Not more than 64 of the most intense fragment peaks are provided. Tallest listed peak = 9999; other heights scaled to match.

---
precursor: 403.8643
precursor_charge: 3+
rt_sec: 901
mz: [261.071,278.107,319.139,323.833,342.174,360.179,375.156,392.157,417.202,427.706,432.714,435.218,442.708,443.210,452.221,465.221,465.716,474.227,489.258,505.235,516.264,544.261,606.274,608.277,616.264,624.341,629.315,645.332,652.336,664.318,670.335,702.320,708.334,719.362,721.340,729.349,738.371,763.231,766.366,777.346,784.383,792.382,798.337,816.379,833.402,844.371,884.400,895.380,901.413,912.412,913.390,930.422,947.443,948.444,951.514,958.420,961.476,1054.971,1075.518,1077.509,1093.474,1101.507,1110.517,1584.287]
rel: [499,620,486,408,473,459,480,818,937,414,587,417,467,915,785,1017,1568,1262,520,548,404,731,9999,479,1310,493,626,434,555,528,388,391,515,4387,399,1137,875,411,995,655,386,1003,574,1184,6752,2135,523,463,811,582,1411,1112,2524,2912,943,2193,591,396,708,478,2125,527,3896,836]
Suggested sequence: VYNNIMRHY
Conf.: firm, 99%
Modifications: none; Elemental formula: C54H80N16O14S; Matched intensity: 57%; Backbone bonds with an ion: 6 of 8; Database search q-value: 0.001; Protein's organism: Homo sapiens; Measured neutral mass: 1208.571 Da
Marked peaks: {"278.11": "int YN", "319.14": "y2", "342.17": "int NNI", "360.18": "y5(2+)", "392.16": "int YNN", "417.20": "y6(2+)", "465.72": "y7-17(2+)", "474.23": "y7(2+)", "505.24": "int YNNI", "606.27": "y4", "702.32": "y5-17", "719.36": "y5", "816.38": "y6-17", "833.40": "y6", "930.42": "y7-17", "947.44": "y7", "948.44": "y7 13C", "1093.47": "y8-17", "1110.52": "y8"}

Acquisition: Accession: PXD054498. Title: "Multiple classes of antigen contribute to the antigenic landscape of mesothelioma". The biological source of the sample is Homo sapiens. The sample: material: pleural effusion cells; clinical group: epithelioid malignant pleural mesothelioma; extract: HLA class I peptides (W6/32 immunoprecipitation). No protease step here; the peptides were measured undigested. MS/MS acquired on Bruker Daltonics timsTOF series.